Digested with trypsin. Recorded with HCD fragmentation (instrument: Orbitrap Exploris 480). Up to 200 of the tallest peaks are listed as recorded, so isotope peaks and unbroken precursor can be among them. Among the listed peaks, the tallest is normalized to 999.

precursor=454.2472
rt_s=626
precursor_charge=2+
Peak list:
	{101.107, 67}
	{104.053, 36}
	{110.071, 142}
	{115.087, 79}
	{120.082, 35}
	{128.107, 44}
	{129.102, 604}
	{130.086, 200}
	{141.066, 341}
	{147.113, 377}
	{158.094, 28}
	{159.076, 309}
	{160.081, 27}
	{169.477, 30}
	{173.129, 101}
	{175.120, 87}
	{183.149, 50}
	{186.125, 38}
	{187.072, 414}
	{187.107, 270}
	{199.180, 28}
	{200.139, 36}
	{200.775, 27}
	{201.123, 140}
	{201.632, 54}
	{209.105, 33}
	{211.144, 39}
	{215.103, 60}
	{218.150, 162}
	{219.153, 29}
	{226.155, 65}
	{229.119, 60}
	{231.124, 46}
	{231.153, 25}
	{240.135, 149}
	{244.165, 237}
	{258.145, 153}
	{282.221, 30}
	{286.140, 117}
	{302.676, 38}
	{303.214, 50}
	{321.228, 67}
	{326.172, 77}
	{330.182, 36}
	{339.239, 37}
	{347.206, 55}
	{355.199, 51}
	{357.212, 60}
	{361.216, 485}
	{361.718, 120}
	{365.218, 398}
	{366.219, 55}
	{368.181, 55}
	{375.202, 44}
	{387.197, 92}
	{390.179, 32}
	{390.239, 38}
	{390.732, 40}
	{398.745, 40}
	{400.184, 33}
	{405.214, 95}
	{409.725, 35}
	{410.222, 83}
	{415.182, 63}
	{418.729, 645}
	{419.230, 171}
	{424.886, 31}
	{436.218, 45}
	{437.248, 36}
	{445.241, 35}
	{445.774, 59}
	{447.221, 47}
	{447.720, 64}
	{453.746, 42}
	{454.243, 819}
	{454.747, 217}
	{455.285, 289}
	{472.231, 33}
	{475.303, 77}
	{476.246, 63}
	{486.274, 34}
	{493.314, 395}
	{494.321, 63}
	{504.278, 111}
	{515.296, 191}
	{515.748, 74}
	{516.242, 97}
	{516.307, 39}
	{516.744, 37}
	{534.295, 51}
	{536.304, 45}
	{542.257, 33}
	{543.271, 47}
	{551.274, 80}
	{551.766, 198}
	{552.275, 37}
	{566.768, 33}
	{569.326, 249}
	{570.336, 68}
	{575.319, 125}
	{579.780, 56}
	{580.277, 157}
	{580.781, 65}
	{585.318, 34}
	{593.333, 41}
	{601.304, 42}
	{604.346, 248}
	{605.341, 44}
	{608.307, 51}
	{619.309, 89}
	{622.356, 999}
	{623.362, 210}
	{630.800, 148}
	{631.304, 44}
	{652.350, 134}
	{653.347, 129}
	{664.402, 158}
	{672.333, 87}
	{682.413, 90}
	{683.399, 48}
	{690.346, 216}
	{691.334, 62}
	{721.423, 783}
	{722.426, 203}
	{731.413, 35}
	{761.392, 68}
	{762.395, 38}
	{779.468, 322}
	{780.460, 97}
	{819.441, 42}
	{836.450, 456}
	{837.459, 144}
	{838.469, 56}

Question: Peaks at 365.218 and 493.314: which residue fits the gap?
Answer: A difference of 128.096 is observed; it matches lysine (K), residue mass 128.095.

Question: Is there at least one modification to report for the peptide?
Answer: No modifications to list.

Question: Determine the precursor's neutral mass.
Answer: 906.480 Da; that is (m/z − 1.00728) times 2.

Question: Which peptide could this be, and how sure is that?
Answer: ADVEKFAK [99%]

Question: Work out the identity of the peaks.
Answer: y1 147.113, y2 218.150, y3 365.218, y4 493.314, y5 622.356, y6 721.423, y6 2+ 361.216, y7 836.450, y7 2+ 418.729, b2 187.072, b3 286.140, b4 415.182, b6 690.346, y1-H2O 129.102, y1-NH3 130.086, y2-H2O 200.139, y2-NH3 201.123, y3-H2O 347.206, y4-H2O 475.303, y5-H2O 604.346, y5-H2O 2+ 302.676, y7-H2O 2+ 409.725, b6-H2O 672.333, a2 159.076, a3 258.145, p-H2O 2+ 445.241, int(DV-CO) 187.107, int(DV) 215.103, int(VE) 229.119, int(VEK) 357.212, int(EKF) 405.214, int(VEKF) 504.278, Imm-K 101.107, Imm-F 120.082, a2 13C 160.081, y2 13C 219.153, y6 2+ 13C 361.718, y3 13C 366.219, y7 2+ 13C 419.230, y4 13C 494.321, y5 13C 623.362, y6 13C 722.426, y7 13C 837.459, y7 13C2 838.469
Likely interfering peptide: KPLPVEPK (2+), giving b2 226.155, y2 244.165, b3 339.239, y5 569.326, b6 664.402, y6 682.413, y7 779.468